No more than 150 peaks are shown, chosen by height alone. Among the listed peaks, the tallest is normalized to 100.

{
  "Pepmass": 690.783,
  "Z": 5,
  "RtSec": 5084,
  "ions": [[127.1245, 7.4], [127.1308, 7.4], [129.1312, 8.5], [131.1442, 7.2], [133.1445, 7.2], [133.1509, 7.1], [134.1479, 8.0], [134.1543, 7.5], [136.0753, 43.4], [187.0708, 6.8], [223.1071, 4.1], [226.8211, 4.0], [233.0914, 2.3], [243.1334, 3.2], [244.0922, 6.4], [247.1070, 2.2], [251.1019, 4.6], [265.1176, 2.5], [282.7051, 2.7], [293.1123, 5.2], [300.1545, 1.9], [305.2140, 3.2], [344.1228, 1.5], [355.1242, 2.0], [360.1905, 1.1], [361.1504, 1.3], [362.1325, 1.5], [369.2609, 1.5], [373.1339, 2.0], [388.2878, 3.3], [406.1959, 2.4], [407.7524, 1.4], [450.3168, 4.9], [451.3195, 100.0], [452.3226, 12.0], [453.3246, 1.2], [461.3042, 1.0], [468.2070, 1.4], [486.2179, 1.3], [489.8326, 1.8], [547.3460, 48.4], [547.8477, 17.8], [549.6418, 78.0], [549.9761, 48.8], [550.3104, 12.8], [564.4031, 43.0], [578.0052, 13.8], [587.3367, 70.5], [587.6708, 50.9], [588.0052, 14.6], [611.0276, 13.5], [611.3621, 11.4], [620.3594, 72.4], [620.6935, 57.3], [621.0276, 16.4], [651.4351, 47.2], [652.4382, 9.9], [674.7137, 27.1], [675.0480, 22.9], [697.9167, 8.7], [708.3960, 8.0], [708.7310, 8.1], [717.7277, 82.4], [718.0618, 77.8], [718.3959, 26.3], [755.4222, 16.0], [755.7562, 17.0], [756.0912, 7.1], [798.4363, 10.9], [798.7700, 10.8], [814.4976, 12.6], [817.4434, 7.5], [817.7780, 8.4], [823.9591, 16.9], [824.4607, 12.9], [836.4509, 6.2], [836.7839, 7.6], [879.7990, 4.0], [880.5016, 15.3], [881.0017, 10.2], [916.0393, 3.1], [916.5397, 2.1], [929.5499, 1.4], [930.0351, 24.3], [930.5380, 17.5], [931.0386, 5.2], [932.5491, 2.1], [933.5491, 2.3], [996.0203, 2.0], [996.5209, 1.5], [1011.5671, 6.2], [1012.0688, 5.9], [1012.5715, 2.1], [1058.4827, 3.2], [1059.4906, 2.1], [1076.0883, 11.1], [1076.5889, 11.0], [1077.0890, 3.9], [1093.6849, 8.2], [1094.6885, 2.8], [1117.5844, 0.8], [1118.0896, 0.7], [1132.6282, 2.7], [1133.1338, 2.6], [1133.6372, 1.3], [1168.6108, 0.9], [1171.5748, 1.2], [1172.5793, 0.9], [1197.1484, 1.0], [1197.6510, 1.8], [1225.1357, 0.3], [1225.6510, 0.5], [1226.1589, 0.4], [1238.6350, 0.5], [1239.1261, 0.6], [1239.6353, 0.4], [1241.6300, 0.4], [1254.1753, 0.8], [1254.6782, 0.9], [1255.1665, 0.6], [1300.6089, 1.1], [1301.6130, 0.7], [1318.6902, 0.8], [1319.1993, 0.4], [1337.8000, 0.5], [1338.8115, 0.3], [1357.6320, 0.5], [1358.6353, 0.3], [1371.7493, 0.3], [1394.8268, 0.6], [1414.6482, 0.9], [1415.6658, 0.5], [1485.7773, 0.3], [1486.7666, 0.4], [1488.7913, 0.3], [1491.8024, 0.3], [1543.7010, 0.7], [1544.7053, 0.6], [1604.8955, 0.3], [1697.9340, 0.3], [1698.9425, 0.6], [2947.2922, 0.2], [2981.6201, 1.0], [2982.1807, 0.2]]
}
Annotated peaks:
451.3195: y1 +K[TMTpro]
564.4031: y2 +L
282.7051: y2++
651.4351: y3 +S
814.4976: y4 +Y
407.7524: y4++
369.2609: b1++ +[TMTpro]-K[TMTpro]
489.8326: b3++ +LQ
1093.6849: b4 +D
547.3460: b4++
1337.8000: b6 +PF
1394.8268: b7 +G
697.9167: b7++
823.9591: b9++ +HD
549.6418: b9+++
880.5016: b10++ +L
587.3367: b10+++
930.0351: b11++ +V
620.3594: b11+++
1011.5671: b12++ +Y
674.7137: b12+++
1076.0883: b13++ +E
717.7277: b13+++
1132.6282: b14++ +L
755.4222: b14+++
1197.1484: b15++ +E
798.4363: b15+++
817.4434: b16+++ +G
1254.1753: b17++ +G
836.4509: b17+++
1318.6902: b18++ +E
1168.6108: y8-H2O
187.0708: int. EG
223.1071: int. YS-CO
233.0914: int. YS-H2O
243.1334: int. EL
244.0922: int. QD
251.1019: int. YS
265.1176: int. YE-CO
293.1123: int. YE
300.1545: int. LEG
373.1339: int. EGGE
406.1959: int. YEL
136.0753: imm. Y
305.2140: cleaved tag
127.1245: reporter ion
127.1308: reporter ion
129.1312: reporter ion
131.1442: reporter ion
133.1445: reporter ion
133.1509: reporter ion
134.1479: reporter ion
134.1543: reporter ion
452.3226: y1 isotope
453.3246: y1 2nd isotope
547.8477: b4++ isotope
549.9761: b9+++ isotope
550.3104: b9+++ 2nd isotope
587.6708: b10+++ isotope
588.0052: b10+++ 2nd isotope
620.6935: b11+++ isotope
621.0276: b11+++ 2nd isotope
652.4382: y3 isotope
675.0480: b12+++ isotope
718.0618: b13+++ isotope
718.3959: b13+++ 2nd isotope
755.7562: b14+++ isotope
756.0912: b14+++ 2nd isotope
798.7700: b15+++ isotope
817.7780: b16+++ isotope
824.4607: b9++ isotope
836.7839: b17+++ isotope
881.0017: b10++ isotope
930.5380: b11++ isotope
931.0386: b11++ 2nd isotope
1012.0688: b12++ isotope
1012.5715: b12++ 2nd isotope
1076.5889: b13++ isotope
1077.0890: b13++ 2nd isotope
1094.6885: b4 isotope
1133.1338: b14++ isotope
1133.6372: b14++ 2nd isotope
1197.6510: b15++ isotope
1254.6782: b17++ isotope
1319.1993: b18++ isotope
1338.8115: b6 isotope
Best candidate: [TMTpro]-K[TMTpro]LQDPFGHDLVYELEGGEYSLK[TMTpro], near certain
Elemental formula: C140[13C]21H248N30[15N]6O46 | Monoisotopic mass: 3448.8700 Da | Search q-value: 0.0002 | From protein: Type II secretion system core protein G (Bd1591, Q6MMN5) | Location: 92-113 | Organism: Bdellovibrio bacteriovorus | Measured neutral mass: 3448.879 Da | Residues whose order the peaks leave open: L2-Q3, P5-F6, H8-D9

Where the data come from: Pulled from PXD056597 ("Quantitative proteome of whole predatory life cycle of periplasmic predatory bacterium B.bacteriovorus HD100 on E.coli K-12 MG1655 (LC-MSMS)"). This one is from Bdellovibrio bacteriovorus HD100. Sample details: strain: HD100 and K-12 MG1655; material: cell pellet; genotype: wild type; medium: Ca/HEPES buffer. Cleavage enzyme: trypsin. Analysis was carried out on Orbitrap Fusion Lumos.